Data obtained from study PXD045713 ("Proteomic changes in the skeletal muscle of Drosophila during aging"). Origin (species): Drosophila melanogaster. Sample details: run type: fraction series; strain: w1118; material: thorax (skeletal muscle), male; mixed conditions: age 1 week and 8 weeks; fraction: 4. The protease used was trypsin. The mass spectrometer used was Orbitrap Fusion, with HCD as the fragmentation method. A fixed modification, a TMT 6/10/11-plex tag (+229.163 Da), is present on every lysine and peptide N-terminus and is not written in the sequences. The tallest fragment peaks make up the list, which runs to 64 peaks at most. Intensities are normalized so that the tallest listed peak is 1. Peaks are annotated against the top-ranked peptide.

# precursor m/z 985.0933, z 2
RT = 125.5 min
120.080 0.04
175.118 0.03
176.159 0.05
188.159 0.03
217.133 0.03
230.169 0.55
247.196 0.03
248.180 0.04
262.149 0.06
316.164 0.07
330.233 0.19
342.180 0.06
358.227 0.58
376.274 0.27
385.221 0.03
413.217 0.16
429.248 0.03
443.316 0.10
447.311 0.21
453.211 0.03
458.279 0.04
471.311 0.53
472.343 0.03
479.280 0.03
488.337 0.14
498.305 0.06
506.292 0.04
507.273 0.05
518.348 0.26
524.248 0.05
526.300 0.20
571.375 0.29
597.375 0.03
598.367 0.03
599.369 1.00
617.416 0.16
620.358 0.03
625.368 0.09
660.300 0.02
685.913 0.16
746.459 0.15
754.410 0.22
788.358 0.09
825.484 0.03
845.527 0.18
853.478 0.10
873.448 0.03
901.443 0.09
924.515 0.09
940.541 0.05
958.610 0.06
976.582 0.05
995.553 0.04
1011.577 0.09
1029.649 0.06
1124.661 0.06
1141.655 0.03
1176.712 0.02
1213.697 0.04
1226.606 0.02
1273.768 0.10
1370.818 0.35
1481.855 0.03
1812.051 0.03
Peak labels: immonium F at 120.080, cleaved tag at 230.169, PFA internal at 316.164, a1 at 330.233, PPF internal at 342.180, b1 at 358.227, y1 at 376.274, PPFA internal at 413.217, PFAI internal at 429.248, a2 at 443.316, y2 at 447.311, b2 at 471.311, y3 at 518.348, PPFAI internal at 526.300, a3 at 571.375, b3 at 599.369, y4 at 617.416, PPFAIV internal at 625.368, y11²⁺ at 685.913, y5 at 746.459, y6 at 845.527, b6 at 940.541, y7 at 958.610, prec-NH3²⁺ at 976.582, b7 at 1011.577, y8 at 1029.649, b8 at 1124.661, y9 at 1176.712, y10 at 1273.768, y11 at 1370.818, y12-NH3 at 1481.855
Sequence: QLQPPFAIVEVAAK
Probability correct: 99%
Not ruled out: nothing close
Molecular formula: C87[13C]8H155N19[15N]2O23
Calculated mass: 1968.1814 Da
Error: -4.7 ppm
Bond coverage: 13 of 13
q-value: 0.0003
Source protein: Protein HGH1 homolog (CG6073, Q9VBG6)
Residues: 88-101
Protein's organism: Drosophila melanogaster
Measured neutral mass: 1968.172 Da